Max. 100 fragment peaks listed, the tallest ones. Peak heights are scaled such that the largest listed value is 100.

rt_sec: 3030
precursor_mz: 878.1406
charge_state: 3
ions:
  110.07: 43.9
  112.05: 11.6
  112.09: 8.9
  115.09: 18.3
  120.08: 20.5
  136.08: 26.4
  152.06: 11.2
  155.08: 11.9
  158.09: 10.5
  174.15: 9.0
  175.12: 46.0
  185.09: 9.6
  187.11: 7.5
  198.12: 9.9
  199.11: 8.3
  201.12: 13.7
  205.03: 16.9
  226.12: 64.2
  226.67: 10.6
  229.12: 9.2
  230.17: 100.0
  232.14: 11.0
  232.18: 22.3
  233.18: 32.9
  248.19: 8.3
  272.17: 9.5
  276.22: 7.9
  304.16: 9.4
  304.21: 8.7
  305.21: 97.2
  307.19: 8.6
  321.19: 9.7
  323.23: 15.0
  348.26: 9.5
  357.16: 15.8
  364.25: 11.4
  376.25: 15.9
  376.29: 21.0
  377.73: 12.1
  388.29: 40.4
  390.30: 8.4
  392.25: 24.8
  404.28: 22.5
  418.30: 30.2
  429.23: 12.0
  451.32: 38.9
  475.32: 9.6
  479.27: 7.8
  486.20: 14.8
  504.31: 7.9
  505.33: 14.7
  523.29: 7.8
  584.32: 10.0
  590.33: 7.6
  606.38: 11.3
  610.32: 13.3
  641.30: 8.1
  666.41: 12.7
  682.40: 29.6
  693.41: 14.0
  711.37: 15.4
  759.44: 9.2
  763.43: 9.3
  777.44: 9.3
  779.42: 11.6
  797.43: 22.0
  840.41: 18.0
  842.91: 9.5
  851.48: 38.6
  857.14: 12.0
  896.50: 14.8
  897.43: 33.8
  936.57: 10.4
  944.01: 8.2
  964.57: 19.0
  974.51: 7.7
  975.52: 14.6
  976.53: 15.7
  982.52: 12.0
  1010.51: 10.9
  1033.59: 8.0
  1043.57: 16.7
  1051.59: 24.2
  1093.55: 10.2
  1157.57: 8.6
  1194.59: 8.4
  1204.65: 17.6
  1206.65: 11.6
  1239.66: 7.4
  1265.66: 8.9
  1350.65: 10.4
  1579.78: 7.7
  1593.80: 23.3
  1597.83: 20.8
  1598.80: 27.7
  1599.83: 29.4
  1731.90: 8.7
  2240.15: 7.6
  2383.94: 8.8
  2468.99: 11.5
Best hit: [+304.2071]-SMSTEGLM[+15.9949]K[+304.2071]FVDSK[+304.2071]SG
Est. probability: 0.90
Calculated mass: 2631.4070 Da
Precursor error: -2.7 ppm
Explained intensity: 22%
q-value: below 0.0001
Source protein: Citrate synthase, mitochondrial (CS, O75390)
Position in protein: 451-466
Taxon: Homo sapiens
Identified fragments:
| m/z | ion |
|---|---|
| 682.40 | y4 |
| 797.43 | y5 |
| 896.50 | y6 |
| 1043.57 | y7 |
| 392.25 | b1 |
| 523.29 | b2 |
| 610.32 | b3 |
| 711.37 | b4 |
| 840.41 | b5 |
| 897.43 | b6 |
| 1010.51 | b7 |
| 779.42 | y5-H2O |
| 1093.55 | b8-CH4SO |
| 364.25 | a1 |
| 982.52 | a7 |
| 120.08 | imm. F |
| 305.21 | whole tag |

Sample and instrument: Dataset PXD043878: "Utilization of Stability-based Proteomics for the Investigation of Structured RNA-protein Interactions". The biological source of the sample is Homo sapiens. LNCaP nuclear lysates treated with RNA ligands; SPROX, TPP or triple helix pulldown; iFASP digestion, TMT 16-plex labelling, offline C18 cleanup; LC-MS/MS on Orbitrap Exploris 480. Recorded for this sample: strain: LNCaP; material: nuclear lysate. The digesting enzyme was trypsin. Acquisition details: instrument Orbitrap Exploris 480, fragmentation HCD.